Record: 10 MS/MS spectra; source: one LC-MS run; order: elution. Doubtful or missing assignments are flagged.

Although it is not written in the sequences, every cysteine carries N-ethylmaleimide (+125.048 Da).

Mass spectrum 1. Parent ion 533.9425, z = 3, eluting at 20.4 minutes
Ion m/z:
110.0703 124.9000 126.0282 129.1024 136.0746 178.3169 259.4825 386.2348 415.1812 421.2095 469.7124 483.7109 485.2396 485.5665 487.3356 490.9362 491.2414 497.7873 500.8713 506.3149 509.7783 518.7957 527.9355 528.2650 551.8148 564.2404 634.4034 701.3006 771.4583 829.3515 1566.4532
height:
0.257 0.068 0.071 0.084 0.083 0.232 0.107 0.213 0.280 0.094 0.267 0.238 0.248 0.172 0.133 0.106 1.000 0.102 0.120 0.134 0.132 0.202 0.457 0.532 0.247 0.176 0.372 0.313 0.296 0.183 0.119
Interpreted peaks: 487.3356 [y4+] | 634.4034 [y5+ +F] | 771.4583 [y6+ +H] | 386.2348 [y6++] | 518.7957 [y8++ +HQ] | 564.2404 [b4+] | 701.3006 [b5+ +H] | 829.3515 [b6+ +Q] | 415.1812 [b6++] | 483.7109 [b7++ +H] | 129.1024 [y1-H2O+] | 527.9355 [parent-H2O+++] | 528.2650 [parent-NH3+++] | 110.0703 [immonium H] | 136.0746 [immonium Y]
Top candidate: ERYDHQHFALRK
Conf.: 0.90
Modified residues: none; Formula: C71H106N24O19; Theoretical neutral mass: 1598.8066 Da; Precursor mass error: -0.6 ppm; Share of listed intensity explained: 54%; Backbone bonds with an ion: 5 of 11; Precursor neutral mass: 1598.806 Da

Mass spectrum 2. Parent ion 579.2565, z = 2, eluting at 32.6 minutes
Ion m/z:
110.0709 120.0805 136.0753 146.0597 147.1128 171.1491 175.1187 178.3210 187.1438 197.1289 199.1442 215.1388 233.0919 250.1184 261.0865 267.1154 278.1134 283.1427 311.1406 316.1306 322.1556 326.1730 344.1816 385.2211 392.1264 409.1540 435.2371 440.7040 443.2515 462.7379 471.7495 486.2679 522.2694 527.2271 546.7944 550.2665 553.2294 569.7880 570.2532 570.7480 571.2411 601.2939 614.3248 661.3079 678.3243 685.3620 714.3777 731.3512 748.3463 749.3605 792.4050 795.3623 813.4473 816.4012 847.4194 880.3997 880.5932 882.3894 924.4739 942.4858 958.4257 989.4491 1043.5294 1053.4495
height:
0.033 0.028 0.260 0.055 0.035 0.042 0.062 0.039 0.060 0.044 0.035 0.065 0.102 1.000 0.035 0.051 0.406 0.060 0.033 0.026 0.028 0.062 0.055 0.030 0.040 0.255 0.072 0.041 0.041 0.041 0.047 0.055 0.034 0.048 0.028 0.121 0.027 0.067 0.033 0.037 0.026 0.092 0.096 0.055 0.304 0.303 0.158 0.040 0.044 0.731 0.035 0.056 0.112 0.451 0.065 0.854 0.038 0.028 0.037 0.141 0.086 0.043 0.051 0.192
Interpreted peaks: 175.1187 [y1+ +R] | 322.1556 [y2+ +M(ox)] | 435.2371 [y3+ +I] | 550.2665 [y4+ +D] | 678.3243 [y5+ +Q] | 749.3605 [y6+ +A] | 880.3997 [y7+ +M] | 440.7040 [y7++] | 278.1134 [b2+ +NY] | 409.1540 [b3+ +M] | 486.2679 [y4-CH4SO+] | 614.3248 [y5-CH4SO+] | 685.3620 [y6-CH4SO+] | 731.3512 [y6-H2O+] | 816.4012 [y7-CH4SO+] | 261.0865 [b2-NH3+] | 392.1264 [b3-NH3+] | 250.1184 [a2+] | 570.2532 [parent-H2O++] | 570.7480 [parent-NH3++] | 136.0753 [immonium Y]
Top candidate: NYMAQDIM(ox)R
Conf.: 0.99
Modified residues: oxidation on M8; Formula: C47H76N14O16S2; Theoretical neutral mass: 1156.5005 Da; Precursor mass error: -1.8 ppm; Share of listed intensity explained: 68%; Backbone bonds with an ion: 7 of 8; Precursor neutral mass: 1156.498 Da

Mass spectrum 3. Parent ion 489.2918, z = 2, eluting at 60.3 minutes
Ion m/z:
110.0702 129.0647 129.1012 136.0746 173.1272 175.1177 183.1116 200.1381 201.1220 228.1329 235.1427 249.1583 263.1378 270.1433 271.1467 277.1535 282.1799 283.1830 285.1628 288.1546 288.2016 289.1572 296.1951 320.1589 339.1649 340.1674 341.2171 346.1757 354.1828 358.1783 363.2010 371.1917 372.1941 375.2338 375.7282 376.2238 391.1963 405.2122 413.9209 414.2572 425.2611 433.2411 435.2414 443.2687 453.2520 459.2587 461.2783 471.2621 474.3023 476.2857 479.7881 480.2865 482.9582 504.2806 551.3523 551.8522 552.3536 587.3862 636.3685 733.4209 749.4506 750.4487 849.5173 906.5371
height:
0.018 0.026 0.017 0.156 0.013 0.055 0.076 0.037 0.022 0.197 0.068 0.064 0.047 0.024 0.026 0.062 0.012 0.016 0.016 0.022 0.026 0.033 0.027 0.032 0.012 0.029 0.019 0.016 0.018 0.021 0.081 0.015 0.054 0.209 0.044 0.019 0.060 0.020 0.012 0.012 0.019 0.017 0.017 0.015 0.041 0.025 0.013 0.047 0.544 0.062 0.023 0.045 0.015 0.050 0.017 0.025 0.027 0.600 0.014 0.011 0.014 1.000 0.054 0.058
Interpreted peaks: 175.1177 [y1+ +R] | 288.2016 [y2+ +L] | 375.2338 [y3+ +S] | 474.3023 [y4+ +V] | 587.3862 [y5+ +L] | 750.4487 [y6+ +Y] | 375.7282 [y6++] | 849.5173 [y7+ +V] | 425.2611 [y7++] | 906.5371 [y8+ +G] | 129.0647 [b2+ +AG] | 228.1329 [b3+ +V] | 391.1963 [b4+ +Y] | 504.2806 [b5+ +L] | 733.4209 [y6-NH3+] | 200.1381 [a3+] | 363.2010 [a4+] | 476.2857 [a5+] | 480.2865 [parent-H2O++] | 173.1272 [internal SL-CO] | 183.1116 [internal SL-H2O] | 201.1220 [internal SL] | 235.1427 [internal VY-CO] | 249.1583 [internal YL-CO] | 263.1378 [internal VY] | 277.1535 [internal YL] | 320.1589 [internal GVY] | 376.2238 [internal VYL] | 433.2411 [internal GVYL] | 136.0746 [immonium Y]
Top candidate: AGVYLVSLR
Conf.: 0.99
Modified residues: none; Formula: C45H76N12O12; Theoretical neutral mass: 976.5706 Da; Precursor mass error: -1.6 ppm; Share of listed intensity explained: 84%; Backbone bonds with an ion: 8 of 8; Precursor neutral mass: 976.569 Da

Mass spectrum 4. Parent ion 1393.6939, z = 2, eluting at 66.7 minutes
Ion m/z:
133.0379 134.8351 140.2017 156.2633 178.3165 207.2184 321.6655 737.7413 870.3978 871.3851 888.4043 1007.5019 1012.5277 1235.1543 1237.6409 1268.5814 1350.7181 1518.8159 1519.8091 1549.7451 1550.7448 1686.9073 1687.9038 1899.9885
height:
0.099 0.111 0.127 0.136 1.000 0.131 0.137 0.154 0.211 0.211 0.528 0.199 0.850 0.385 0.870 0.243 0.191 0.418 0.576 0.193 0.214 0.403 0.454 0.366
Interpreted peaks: 1012.5277 [y10+] | 1237.6409 [y12+ +PQ] | 1350.7181 [y13+ +L] | 1518.8159 [y15+ +PA] | 1686.9073 [y17+ +PA] | 888.4043 [b10+] | 1268.5814 [b14+] | 1549.7451 [b17+ +PAL] | 870.3978 [b10-H2O+] | 871.3851 [b10-NH3+] | 1519.8091 [y15+ iso1] | 1550.7448 [b17+ iso1] | 1687.9038 [y17+ iso1]
Top candidate: SSGSPASSLNPDPAPALPQPPTVAEEAAK
Conf.: 0.60
Precursor neutral mass: 2785.373 Da

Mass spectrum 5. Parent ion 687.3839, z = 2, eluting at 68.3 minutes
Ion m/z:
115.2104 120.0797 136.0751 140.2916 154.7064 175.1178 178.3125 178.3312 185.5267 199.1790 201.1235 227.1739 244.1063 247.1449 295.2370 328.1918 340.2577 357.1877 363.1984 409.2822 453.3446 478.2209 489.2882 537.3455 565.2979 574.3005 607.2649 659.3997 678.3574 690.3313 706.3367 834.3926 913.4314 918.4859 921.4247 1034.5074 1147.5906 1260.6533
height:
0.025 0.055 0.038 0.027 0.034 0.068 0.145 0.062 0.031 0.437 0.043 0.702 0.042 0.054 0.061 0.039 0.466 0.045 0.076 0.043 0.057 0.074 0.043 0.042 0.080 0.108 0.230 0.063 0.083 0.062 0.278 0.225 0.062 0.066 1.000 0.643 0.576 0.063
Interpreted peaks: 175.1178 [y1+ +R] | 363.1984 [y3+ +ST] | 478.2209 [y4+ +D] | 607.2649 [y5+ +E] | 706.3367 [y6+ +V] | 834.3926 [y7+ +Q] | 921.4247 [y8+ +S] | 1034.5074 [y9+ +L] | 1147.5906 [y10+ +L] | 574.3005 [y10++] | 227.1739 [b2+ +IL] | 340.2577 [b3+ +L] | 453.3446 [b4+ +L] | 565.2979 [y10-H2O++] | 199.1790 [a2+] | 201.1235 [internal LS]
Top candidate: ILLLSQVEDSTR
Conf.: 0.99
Modified residues: none; Formula: C59H104N16O21; Theoretical neutral mass: 1372.7562 Da; Precursor mass error: -2.1 ppm; Share of listed intensity explained: 81%; Backbone bonds with an ion: 9 of 11; Precursor neutral mass: 1372.753 Da

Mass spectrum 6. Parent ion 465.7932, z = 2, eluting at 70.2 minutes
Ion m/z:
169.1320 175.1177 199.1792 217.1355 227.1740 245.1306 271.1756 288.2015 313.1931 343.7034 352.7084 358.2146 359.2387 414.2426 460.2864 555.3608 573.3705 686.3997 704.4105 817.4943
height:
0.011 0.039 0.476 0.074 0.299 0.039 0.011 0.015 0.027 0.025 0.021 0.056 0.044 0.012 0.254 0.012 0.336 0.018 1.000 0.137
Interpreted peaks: 175.1177 [y1+ +R] | 288.2015 [y2+ +I] | 359.2387 [y3+ +A] | 460.2864 [y4+ +T] | 573.3705 [y5+ +L] | 704.4105 [y6+ +M] | 352.7084 [y6++] | 817.4943 [y7+ +L] | 227.1740 [b2+ +LL] | 358.2146 [b3+ +M] | 271.1756 [y2-NH3+] | 555.3608 [y5-H2O+] | 686.3997 [y6-H2O+] | 343.7034 [y6-H2O++] | 199.1792 [a2+] | 217.1355 [internal LM-CO] | 245.1306 [internal LM]
Top candidate: LLMLTAIR
Conf.: 0.99
Modified residues: none; Formula: C42H79N11O10S; Theoretical neutral mass: 929.5732 Da; Precursor mass error: -1.5 ppm; Share of listed intensity explained: 98%; Backbone bonds with an ion: 7 of 7; Precursor neutral mass: 929.572 Da

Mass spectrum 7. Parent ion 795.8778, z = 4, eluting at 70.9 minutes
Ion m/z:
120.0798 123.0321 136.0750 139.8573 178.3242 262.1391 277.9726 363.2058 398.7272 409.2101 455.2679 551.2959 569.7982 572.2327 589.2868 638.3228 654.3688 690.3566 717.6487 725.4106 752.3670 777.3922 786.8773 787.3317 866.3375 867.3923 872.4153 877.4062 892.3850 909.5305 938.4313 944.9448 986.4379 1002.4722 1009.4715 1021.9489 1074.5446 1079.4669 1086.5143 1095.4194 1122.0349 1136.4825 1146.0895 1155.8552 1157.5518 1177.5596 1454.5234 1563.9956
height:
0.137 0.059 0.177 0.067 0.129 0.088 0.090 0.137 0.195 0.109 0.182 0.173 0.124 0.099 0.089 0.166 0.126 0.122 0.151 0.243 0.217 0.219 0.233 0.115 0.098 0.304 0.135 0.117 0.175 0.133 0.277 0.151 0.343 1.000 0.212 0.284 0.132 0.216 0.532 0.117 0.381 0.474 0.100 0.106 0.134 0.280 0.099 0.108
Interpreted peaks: 551.2959 [y4+] | 638.3228 [y5+ +S] | 752.3670 [y6+ +N] | 867.3923 [y7+ +D] | 938.4313 [y8+ +A] | 1009.4715 [y9+ +A] | 1177.5596 [y11+ +PA] | 589.2868 [y11++] | 872.4153 [y17++] | 986.4379 [y18++ +C] | 1021.9489 [y19++ +A] | 1079.4669 [y20++ +D] | 1136.4825 [y21++ +N] | 654.3688 [b6+] | 725.4106 [b7+ +A] | 363.2058 [b7++] | 398.7272 [b8++ +A] | 909.5305 [b9+ +L] | 455.2679 [b9++] | 569.7982 [b11++ +ND] | 944.9448 [b18++] | 1002.4722 [b19++ +D] | 1086.5143 [b21++ +PA] | 1122.0349 [b22++ +A] | 1157.5518 [b23++ +A] | 877.4062 [b26+++ +DNS] | 120.0798 [immonium F]
Top candidate: RPPGVFAALNDACATAHADPAAADNSFTQR
Conf.: 0.98
Modified residues: only the fixed ones; Formula: C136H206N42O45S; Theoretical neutral mass: 3179.4843 Da; Precursor mass error: -0.7 ppm; Share of listed intensity explained: 72%; Backbone bonds with an ion: 16 of 29; Precursor neutral mass: 3179.482 Da

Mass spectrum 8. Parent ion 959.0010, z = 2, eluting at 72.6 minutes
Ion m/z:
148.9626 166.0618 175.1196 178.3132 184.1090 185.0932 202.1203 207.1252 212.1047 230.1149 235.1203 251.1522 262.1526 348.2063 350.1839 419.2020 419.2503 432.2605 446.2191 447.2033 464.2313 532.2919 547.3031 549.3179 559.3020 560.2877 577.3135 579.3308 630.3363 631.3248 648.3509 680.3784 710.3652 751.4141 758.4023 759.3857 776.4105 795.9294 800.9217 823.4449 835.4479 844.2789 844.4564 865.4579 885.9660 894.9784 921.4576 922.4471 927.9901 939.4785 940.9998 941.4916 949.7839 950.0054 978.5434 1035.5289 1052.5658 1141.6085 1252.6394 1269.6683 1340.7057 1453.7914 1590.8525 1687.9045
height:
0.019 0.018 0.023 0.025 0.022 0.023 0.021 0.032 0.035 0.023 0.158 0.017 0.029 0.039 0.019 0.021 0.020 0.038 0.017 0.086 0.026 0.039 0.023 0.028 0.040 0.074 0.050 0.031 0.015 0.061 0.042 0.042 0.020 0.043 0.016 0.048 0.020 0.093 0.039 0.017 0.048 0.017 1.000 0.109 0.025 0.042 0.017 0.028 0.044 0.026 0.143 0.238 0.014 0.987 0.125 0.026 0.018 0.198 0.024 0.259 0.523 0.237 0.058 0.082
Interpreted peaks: 175.1196 [y1+ +R] | 262.1526 [y2+ +S] | 432.2605 [y4+ +GL] | 579.3308 [y5+ +F] | 680.3784 [y6+ +T] | 751.4141 [y7+ +A] | 865.4579 [y8+ +N] | 978.5434 [y9+ +L] | 1141.6085 [y10+ +Y] | 1269.6683 [y11+ +Q] | 1340.7057 [y12+ +A] | 1453.7914 [y13+ +L] | 1590.8525 [y14+ +H] | 795.9294 [y14++] | 1687.9045 [y15+ +P] | 844.4564 [y15++] | 894.9784 [y16++ +T] | 230.1149 [b2+ +QT] | 464.2313 [b4+ +PH] | 577.3135 [b5+ +L] | 648.3509 [b6+ +A] | 776.4105 [b7+ +Q] | 939.4785 [b8+ +Y] | 1052.5658 [b9+ +L] | 1252.6394 [y11-NH3+] | 835.4479 [y15-H2O++] | 212.1047 [b2-H2O+] | 446.2191 [b4-H2O+] | 447.2033 [b4-NH3+] | 559.3020 [b5-H2O+] | 560.2877 [b5-NH3+] | 630.3363 [b6-H2O+] | 631.3248 [b6-NH3+] | 758.4023 [b7-H2O+] | 759.3857 [b7-NH3+] | 921.4576 [b8-H2O+] | 922.4471 [b8-NH3+] | 1035.5289 [b9-NH3+] | 202.1203 [a2+] | 549.3179 [a5+] | 950.0054 [parent-H2O++] | 207.1252 [internal PH-CO] | 235.1203 [internal PH] | 251.1522 [internal HL] | 348.2063 [internal PHL] | 547.3031 [internal PHLAQ] | 710.3652 [internal PHLAQY]
Top candidate: QTPHLAQYLNATFGLSR
Conf.: 0.99
Modified residues: none; Formula: C86H133N25O25; Theoretical neutral mass: 1915.9904 Da; Precursor mass error: -1.6 ppm; Share of listed intensity explained: 87%; Backbone bonds with an ion: 15 of 16; Precursor neutral mass: 1915.987 Da

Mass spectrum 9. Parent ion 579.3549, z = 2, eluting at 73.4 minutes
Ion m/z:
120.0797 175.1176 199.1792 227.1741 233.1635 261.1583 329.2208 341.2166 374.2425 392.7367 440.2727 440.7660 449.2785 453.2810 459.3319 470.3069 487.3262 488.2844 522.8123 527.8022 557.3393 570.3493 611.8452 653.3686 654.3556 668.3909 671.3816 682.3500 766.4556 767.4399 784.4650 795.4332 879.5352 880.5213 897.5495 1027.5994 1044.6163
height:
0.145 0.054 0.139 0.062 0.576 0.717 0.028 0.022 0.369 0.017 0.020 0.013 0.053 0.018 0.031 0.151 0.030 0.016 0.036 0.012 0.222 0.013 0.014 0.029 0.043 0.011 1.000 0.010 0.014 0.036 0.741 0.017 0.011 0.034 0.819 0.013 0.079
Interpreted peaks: 175.1176 [y1+ +R] | 470.3069 [y4+ +PVV] | 557.3393 [y5+ +S] | 671.3816 [y6+ +N] | 784.4650 [y7+ +I] | 392.7367 [y7++] | 897.5495 [y8+ +L] | 449.2785 [y8++] | 1044.6163 [y9+ +F] | 522.8123 [y9++] | 261.1583 [b2+ +LF] | 374.2425 [b3+ +L] | 487.3262 [b4+ +I] | 453.2810 [y4-NH3+] | 653.3686 [y6-H2O+] | 654.3556 [y6-NH3+] | 766.4556 [y7-H2O+] | 879.5352 [y8-H2O+] | 880.5213 [y8-NH3+] | 440.2727 [y8-H2O++] | 440.7660 [y8-NH3++] | 1027.5994 [y9-NH3+] | 767.4399 [b7-H2O+] | 233.1635 [a2+] | 459.3319 [a4+] | 570.3493 [parent-H2O++] | 199.1792 [internal LI-CO] | 227.1741 [internal LI] | 341.2166 [internal LIN] | 488.2844 [internal FLIN] | 120.0797 [immonium F]
Top candidate: LFLINSPVVR
Conf.: 0.99
Modified residues: none; Formula: C55H92N14O13; Theoretical neutral mass: 1156.6968 Da; Precursor mass error: -1.4 ppm; Share of listed intensity explained: 98%; Backbone bonds with an ion: 7 of 9; Precursor neutral mass: 1156.695 Da

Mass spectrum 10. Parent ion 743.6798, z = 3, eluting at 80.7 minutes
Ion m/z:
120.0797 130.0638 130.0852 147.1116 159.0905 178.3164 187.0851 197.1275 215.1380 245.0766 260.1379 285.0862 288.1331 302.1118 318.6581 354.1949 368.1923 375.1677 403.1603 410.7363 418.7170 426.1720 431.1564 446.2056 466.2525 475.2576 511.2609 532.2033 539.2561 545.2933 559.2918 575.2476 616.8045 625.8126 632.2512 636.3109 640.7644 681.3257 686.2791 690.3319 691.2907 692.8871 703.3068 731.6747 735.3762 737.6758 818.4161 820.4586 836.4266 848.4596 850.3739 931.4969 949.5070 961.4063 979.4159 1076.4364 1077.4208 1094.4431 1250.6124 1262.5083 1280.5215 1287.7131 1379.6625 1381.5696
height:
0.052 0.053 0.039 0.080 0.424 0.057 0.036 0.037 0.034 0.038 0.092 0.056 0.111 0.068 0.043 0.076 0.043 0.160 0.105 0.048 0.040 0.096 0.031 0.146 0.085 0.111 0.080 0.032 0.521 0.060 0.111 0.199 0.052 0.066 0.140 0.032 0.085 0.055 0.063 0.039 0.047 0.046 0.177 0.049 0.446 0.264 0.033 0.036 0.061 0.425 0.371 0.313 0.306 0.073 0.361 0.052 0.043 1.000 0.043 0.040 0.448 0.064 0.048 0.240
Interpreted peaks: 147.1116 [y1+ +K] | 375.1677 [y2+ +C] | 446.2056 [y3+ +A] | 575.2476 [y4+ +E] | 703.3068 [y5+ +Q] | 850.3739 [y6+ +F] | 979.4159 [y7+ +E] | 1094.4431 [y8+ +D] | 1280.5215 [y9+ +W] | 640.7644 [y9++] | 1381.5696 [y10+ +T] | 691.2907 [y10++] | 426.1720 [b4+] | 539.2561 [b5+ +L] | 636.3109 [b6+ +P] | 318.6581 [b6++] | 735.3762 [b7+ +V] | 368.1923 [b7++] | 848.4596 [b8+ +L] | 949.5070 [b9+ +T] | 475.2576 [b9++] | 1250.6124 [b11+ +WD] | 625.8126 [b11++] | 1379.6625 [b12+ +E] | 690.3319 [b12++] | 130.0852 [y1-NH3+] | 686.2791 [y5-NH3+] | 961.4063 [y7-H2O+] | 1076.4364 [y8-H2O+] | 1077.4208 [y8-NH3+] | 1262.5083 [y9-H2O+] | 632.2512 [y9-NH3++] | 931.4969 [b9-H2O+] | 466.2525 [b9-H2O++] | 559.2918 [b10-H2O++] | 616.8045 [b11-H2O++] | 681.3257 [b12-H2O++] | 511.2609 [a5+] | 737.6758 [parent-H2O+++] | 197.1275 [internal PV] | 215.1380 [internal LT] | 245.0766 [internal DE] | 260.1379 [internal TW-CO] | 288.1331 [internal TW] | 302.1118 [internal WD] | 403.1603 [internal TWD] | 431.1564 [internal WDE] | 532.2033 [internal TWDE] | 120.0797 [immonium F] | 159.0905 [immonium W]
Top candidate: SSNHLPVLTWDEFQEACK
Conf.: 0.99
Modified residues: only the fixed ones; Formula: C99H145N25O32S; Theoretical neutral mass: 2228.0208 Da; Precursor mass error: -1.5 ppm; Share of listed intensity explained: 92%; Backbone bonds with an ion: 14 of 17; Precursor neutral mass: 2228.018 Da

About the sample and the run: Species listed for the study: Yarrowia lipolytica and Rhodotorula toruloides. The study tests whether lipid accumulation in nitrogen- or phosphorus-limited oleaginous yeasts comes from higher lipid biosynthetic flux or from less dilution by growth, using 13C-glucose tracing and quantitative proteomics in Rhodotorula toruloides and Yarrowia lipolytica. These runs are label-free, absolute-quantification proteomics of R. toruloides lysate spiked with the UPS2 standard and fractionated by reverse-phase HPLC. Conditions of this sample: strain: IFO0880; material: cells; method: label-free data-dependent acquisition, Orbitrap Fusion Lumos. Proteolytic enzyme: trypsin. The peptide ions were fragmented by HCD.